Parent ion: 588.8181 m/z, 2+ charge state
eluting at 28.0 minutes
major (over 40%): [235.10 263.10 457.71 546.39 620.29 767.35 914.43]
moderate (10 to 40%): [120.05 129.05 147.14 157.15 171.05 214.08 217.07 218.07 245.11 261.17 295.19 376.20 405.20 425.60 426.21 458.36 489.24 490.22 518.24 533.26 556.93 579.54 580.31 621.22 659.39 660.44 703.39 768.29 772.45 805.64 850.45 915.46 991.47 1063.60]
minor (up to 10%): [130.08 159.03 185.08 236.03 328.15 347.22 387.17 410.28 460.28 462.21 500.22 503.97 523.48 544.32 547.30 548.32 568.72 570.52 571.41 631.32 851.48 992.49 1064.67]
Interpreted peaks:
ion	m/z
y1-H2O	129.05
y1	147.14
b2	171.05
y2	261.17
y3	376.20
b4-H2O	387.17
b4	405.20
y8++	460.28
y4	489.24
b5-H2O	500.22
y9++	503.97
b5	518.24
y10-H2O++	523.48
y5	546.39
y5 M+1	547.30
b6	631.32
y6	659.39
y6 M+1	660.44
y7	772.45
y10	1063.60
y10 M+1	1064.67
Shortlist: {"LGSM[Oxidation]IIGIDNK": "very strong, 99%"}
Precursor mass error: -0.3 ppm | Share of listed intensity explained: 29% | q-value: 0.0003 | Protein: ABC3 transporter permease C-terminal domain-containing protein (Ccel_0856, B8I8J5) | Organism: Ruminiclostridium cellulolyticum | Measured neutral mass: 1175.622 Da

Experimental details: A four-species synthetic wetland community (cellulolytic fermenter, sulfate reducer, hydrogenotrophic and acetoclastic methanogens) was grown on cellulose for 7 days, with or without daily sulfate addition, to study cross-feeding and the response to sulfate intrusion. Conditions of this sample: organism: Ruminiclostridium cellulolyticum + Desulfovibrio vulgaris + Methanospirillum hungatei + Methanosaeta concilii; strain: H10 + Hildenborough + JF-1 + GP6; material: cells (quad-culture cell pellet); medium: modified VM medium with 10 g/L cellulose. Peptides were produced with trypsin as the protease. Instrument: LTQ Orbitrap Elite (fragmentation by HCD). MS2 resolution: low (0.5 m/z tolerance).